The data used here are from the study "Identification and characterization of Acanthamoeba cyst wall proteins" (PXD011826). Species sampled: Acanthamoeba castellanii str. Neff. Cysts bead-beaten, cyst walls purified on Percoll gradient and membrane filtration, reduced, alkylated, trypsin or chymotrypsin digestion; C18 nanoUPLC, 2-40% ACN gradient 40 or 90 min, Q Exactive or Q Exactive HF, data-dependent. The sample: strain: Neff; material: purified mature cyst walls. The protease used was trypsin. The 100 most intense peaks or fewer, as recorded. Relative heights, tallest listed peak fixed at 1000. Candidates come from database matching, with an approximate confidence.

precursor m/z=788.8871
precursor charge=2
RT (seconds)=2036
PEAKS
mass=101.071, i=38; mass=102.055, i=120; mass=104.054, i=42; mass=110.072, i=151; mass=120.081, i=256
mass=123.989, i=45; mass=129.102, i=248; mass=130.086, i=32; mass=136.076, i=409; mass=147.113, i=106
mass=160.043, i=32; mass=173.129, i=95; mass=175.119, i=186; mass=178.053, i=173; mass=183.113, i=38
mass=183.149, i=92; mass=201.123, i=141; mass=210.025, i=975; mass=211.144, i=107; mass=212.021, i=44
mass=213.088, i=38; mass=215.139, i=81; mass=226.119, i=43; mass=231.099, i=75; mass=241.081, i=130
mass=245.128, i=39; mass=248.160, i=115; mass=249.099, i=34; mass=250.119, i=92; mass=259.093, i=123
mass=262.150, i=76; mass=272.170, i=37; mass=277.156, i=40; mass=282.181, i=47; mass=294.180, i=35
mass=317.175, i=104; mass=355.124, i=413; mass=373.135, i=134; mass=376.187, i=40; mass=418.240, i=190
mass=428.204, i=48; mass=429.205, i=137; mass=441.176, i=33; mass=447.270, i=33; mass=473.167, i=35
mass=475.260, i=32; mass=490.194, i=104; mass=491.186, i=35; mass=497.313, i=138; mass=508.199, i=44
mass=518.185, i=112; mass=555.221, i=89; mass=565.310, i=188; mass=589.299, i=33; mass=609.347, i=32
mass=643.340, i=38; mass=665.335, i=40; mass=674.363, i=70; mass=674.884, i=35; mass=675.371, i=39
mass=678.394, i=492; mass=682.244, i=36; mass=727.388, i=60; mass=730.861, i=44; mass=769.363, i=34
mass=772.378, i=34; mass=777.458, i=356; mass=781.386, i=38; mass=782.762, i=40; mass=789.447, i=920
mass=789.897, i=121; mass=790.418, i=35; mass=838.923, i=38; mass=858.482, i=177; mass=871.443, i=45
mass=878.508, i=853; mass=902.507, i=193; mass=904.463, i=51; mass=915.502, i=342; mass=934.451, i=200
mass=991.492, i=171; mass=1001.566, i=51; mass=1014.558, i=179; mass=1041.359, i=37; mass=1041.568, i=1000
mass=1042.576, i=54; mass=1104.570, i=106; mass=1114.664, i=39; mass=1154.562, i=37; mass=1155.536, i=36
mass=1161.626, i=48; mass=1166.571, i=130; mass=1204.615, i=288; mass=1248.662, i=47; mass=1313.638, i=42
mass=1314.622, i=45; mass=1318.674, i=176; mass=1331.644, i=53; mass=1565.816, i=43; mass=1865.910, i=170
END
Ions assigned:
- 175.119: y1
- 262.150: y2
- 418.240: y4
- 565.310: y5
- 678.394: y6
- 777.458: y7
- 878.508: y8
- 1041.568: y9
- 1318.674: y11
- 259.093: b2
- 373.135: b3
- 245.128: y2-NH3
- 241.081: b2-H2O
- 355.124: b3-H2O
- 518.185: b4-H2O
- 682.244: b5-NH3
- 102.055: a1
- 231.099: a2
- 173.129: int(TV-CO)
- 183.113: int(TV-H2O)
- 201.123: int(TV)
- 441.176: int(NYY)
- 120.081: Imm-F
- 136.076: Imm-Y
- 1042.576: y9 13C
Possible identities:
- EENYYTVLFGVSR [high]
Bond coverage: 10 of 12 | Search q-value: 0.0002 | Protein match: Citrate synthase (ACA1_183620, L8HAH1) | Position in protein: 441-453